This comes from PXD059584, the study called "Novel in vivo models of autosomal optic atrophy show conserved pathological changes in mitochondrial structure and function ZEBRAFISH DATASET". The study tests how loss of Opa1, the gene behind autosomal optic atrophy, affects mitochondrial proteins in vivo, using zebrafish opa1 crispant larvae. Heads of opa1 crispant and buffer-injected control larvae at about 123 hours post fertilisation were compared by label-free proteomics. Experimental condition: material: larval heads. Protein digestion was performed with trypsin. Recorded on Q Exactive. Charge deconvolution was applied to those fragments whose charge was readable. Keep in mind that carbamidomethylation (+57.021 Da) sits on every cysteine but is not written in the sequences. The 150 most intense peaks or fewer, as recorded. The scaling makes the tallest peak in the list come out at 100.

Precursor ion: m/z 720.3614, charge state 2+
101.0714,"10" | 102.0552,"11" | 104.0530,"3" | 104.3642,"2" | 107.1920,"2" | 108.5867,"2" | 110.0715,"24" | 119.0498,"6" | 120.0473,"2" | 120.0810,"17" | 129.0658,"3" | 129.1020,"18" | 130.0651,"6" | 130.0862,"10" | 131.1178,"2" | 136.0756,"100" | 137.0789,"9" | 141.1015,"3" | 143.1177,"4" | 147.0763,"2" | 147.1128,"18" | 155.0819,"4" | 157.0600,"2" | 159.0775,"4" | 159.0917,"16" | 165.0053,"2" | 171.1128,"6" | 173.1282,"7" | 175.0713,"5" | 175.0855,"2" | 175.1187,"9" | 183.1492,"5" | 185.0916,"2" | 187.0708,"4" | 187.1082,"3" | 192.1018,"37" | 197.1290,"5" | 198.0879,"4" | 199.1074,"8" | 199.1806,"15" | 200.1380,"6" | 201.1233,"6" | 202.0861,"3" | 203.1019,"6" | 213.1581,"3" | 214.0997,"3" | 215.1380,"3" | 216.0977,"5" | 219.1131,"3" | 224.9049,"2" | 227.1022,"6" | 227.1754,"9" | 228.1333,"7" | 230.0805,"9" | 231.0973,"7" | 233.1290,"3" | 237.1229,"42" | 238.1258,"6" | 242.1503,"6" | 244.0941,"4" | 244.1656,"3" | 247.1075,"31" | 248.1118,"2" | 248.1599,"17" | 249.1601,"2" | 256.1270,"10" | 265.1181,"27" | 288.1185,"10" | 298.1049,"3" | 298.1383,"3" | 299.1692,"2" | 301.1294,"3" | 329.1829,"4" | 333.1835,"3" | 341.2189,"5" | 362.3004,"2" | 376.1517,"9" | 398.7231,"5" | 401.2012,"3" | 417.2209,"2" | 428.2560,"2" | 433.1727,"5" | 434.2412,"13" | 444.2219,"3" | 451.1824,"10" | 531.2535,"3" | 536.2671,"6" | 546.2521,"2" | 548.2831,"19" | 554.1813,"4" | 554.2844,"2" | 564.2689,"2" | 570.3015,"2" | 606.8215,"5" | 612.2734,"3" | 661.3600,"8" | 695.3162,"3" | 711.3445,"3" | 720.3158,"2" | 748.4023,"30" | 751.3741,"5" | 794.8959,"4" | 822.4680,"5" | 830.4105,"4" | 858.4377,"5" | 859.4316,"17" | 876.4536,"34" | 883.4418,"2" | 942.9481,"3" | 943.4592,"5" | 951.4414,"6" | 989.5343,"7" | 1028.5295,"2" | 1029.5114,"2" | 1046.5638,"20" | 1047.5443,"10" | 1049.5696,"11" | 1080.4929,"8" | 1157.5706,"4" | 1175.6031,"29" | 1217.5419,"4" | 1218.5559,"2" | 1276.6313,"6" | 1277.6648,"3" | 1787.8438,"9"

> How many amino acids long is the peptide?
Residue count: 12.

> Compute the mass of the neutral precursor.
Take the m/z, subtract 1.00728, multiply what remains by 2, and you get 1438.708 Da.

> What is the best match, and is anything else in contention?
YTEGIQSLNWTK (near certain, 99%)

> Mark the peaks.
136.0756 → immonium Y
237.1229 → a_2
876.4536 → y_7
247.1075 → b_2-H2O
748.4023 → y_6
1175.6031 → y_10
265.1181 → b_2
1046.5638 → y_9
548.2831 → y_4
129.1020 → y_1-H2O
147.1128 → y_1
859.4316 → y_7-NH3
248.1599 → y_2
159.0917 → immonium W
434.2412 → y_3
102.0552 → immonium E
288.1185 → int. TEG
451.1824 → b_4
101.0714 → immonium Q
130.0862 → y_1-NH3
137.0789 → immonium Y M+1
376.1517 → b_3-H2O
661.3600 → y_5
231.0973 → int. TE
173.1282 → int. SL-CO
989.5343 → y_8
228.1333 → int. LN
203.1019 → int. TE-CO
201.1233 → int. SL
171.1128 → int. GI
242.1503 → int. IQ
1276.6313 → y_11
238.1258 → a_2 M+1
200.1380 → int. LN-CO
536.2671 → a_5
858.4377 → y_7-H2O
216.0977 → int. QS
433.1727 → b_4-H2O
143.1177 → int. GI-CO
329.1829 → int. IQS
187.0708 → int. EG
198.0879 → int. QS-H2O
159.0775 → int. EG-CO
531.2535 → y_4-NH3
301.1294 → int. NW
401.2012 → int. TEGI
711.3445 → prec-H2O(2+)
299.1692 → int. GIQ
564.2689 → b_5
248.1118 → b_2-H2O M+1
546.2521 → b_5-H2O
417.2209 → y_3-NH3

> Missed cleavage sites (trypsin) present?
There are none.

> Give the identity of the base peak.
The ion at m/z 136.0756 is immonium Y, corresponding to the immonium ion of tyrosine.

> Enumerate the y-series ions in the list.
y1, y2, y3, y4, y5, y6, y7, y8, y9, y10 and y11.